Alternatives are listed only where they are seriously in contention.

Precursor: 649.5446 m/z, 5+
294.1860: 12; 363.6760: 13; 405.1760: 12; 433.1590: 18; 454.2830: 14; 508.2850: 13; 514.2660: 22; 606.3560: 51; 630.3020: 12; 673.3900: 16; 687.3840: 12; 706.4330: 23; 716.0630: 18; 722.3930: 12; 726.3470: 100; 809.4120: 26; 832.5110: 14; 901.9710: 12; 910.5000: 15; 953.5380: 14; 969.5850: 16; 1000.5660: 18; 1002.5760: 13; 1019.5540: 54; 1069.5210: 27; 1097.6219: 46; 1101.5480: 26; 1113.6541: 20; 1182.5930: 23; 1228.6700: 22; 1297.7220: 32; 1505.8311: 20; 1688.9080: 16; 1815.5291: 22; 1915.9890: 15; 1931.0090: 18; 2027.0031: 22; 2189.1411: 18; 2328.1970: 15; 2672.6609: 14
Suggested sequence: MPPRVPTAIHQLYLDSNKIETIPN(deam)GYFK, 0.60; or anything else, 0.40
Marked peaks: 294.1860 = y2, 363.6760 = y6++, 514.2660 = y4, 726.3470 = y6, 901.9710 = b16-NH3++, 1069.5210 = y9, 1182.5930 = y10, 1228.6700 = b11, 1915.9890 = b17-H2O

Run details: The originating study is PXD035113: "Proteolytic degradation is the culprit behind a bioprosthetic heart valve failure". Sample organism: Homo sapiens. The proteins underwent trypsin digestion. Mass spectrometer: maXis.